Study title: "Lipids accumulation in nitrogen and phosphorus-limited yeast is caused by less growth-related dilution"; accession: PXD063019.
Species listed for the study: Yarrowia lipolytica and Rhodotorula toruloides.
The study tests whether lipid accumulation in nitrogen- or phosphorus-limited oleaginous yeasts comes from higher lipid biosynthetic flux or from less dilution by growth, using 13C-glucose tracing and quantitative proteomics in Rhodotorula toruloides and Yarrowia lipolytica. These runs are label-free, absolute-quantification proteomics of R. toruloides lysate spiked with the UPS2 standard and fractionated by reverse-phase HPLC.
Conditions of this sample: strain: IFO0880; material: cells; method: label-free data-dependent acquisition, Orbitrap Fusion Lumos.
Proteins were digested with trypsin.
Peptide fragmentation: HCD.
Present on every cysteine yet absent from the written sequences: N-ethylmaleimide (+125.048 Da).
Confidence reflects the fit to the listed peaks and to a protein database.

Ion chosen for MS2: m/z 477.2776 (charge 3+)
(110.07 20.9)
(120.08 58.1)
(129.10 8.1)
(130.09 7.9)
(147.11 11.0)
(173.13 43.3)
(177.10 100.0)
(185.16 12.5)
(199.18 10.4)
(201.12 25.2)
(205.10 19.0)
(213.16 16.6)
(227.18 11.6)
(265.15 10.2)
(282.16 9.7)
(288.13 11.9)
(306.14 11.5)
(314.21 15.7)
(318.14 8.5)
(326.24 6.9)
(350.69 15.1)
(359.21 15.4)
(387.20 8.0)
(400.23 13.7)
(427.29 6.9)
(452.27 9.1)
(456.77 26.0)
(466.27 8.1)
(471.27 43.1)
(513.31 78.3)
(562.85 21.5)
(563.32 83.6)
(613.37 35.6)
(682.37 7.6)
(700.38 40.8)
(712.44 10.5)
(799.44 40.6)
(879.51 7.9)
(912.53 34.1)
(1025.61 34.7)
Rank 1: GFTVLLVHPGYVK
Probability correct: 99%
Mods: none
Precursor error: -1.4 ppm
Intensity explained: 95%
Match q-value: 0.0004
Measured neutral mass: 1428.811 Da
Fragment ions: 110.07: immonium H, 120.08: immonium F, 129.10: y1-H2O, 130.09: y1-NH3, 147.11: y1, 173.13: internal TV-CO, 177.10: a2, 185.16: internal VL-CO, 199.18: internal LL-CO, 201.12: internal TV, 205.10: b2, 213.16: internal VL, 227.18: internal LL, 282.16: y5^2+, 288.13: b3-H2O, 306.14: b3, 314.21: internal TVL, 318.14: internal PGY, 326.24: internal VLL, 350.69: y6^2+, 387.20: b4-H2O, 400.23: y7^2+, 427.29: internal TVLL, 456.77: y8^2+, 466.27: y4, 471.27: precursor-H2O^3+, 513.31: y9^2+, 562.85: y10^2+, 563.32: y5, 613.37: y11^2+, 700.38: y6, 712.44: b7-H2O, 799.44: y7, 912.53: y8, 1025.61: y9